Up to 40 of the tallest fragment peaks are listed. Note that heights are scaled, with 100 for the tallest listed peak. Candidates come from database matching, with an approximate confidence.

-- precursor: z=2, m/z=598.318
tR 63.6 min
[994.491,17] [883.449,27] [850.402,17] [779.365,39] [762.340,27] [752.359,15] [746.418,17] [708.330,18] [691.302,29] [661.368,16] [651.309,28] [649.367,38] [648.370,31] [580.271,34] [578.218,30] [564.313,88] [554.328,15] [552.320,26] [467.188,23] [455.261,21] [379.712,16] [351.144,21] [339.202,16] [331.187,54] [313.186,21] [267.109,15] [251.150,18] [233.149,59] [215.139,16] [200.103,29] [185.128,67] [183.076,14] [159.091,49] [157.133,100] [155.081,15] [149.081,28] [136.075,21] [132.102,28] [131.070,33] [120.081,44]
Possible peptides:
- LAQAEEHLATL (prob. 0.99)
Intensity explained: 36% | Specificity: one end was not made by the enzyme
Matched peaks: 132.102 y1, 233.149 y2, 554.328 y5, 883.449 y8, 185.128 b2, 313.186 b3, 779.365 b7, 215.139 y2-H2O, 994.491 y9-NH3, 762.340 b7-NH3, 157.133 a2, 467.188 int AEEH

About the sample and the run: Origin (species): Marchantia polymorpha. For digestion, trypsin was used. The measurements used Orbitrap Exploris 480 as the mass spectrometer and HCD for fragmentation.